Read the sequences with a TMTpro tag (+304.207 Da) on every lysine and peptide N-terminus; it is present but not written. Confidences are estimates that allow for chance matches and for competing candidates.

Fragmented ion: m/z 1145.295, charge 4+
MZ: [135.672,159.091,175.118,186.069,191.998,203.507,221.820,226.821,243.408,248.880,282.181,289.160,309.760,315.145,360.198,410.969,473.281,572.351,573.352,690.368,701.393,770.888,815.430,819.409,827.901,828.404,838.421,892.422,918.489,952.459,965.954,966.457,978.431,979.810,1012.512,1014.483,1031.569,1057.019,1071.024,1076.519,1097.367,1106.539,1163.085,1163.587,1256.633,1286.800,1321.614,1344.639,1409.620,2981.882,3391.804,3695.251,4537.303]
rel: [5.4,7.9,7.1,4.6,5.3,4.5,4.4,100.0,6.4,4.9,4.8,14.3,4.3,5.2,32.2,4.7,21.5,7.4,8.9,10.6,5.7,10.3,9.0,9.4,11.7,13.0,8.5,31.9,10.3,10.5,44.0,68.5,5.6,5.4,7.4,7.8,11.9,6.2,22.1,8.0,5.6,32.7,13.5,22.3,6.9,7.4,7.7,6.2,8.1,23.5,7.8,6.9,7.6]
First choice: QAADEVLAGQHDDEFPLAIWQTGSGTQSNMNM[Oxidation]NEVLANR [strong, 85%]; QAADEVLAGQHDDEFPLAIWQTGSGTQSNM[Oxidation]NMNEVLANR [very weak, 15%]
The site of the modification is ambiguous.
Elemental formula: C187[13C]7H302N54[15N]2O68S2 | Calculated mass: 4577.1512 Da | Share of listed intensity explained: 60% | Backbone bonds with an ion: 19 of 38 | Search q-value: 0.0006 | Residues the ladder does not order: Q1-D4, A8-D13, W20-M30, N31-M32
Identified fragments (top candidate): b15++ 13C at 966.457; b15++ at 965.954; b18++ at 1106.539; y3 at 360.198; b14++ at 892.422; b19++ 13C at 1163.587; b17++ at 1071.024; y4 at 473.281; y2 at 289.160; b19++ at 1163.085; b13++ 13C at 828.404; b7 at 1031.569; b13++ at 827.901; b4 at 690.368; b6 at 918.489; b5 at 819.409; y7 at 815.430; y9 at 1076.519; imm. W at 159.091; b16++ at 1014.483; y5 at 572.351; y9-CH4SO at 1012.512; y1 at 175.118; y6 at 701.393; internal WQ at 315.145; internal PLA at 282.181

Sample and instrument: Protease used: trypsin. The mass spectrometer used for acquisition was Orbitrap Fusion Lumos.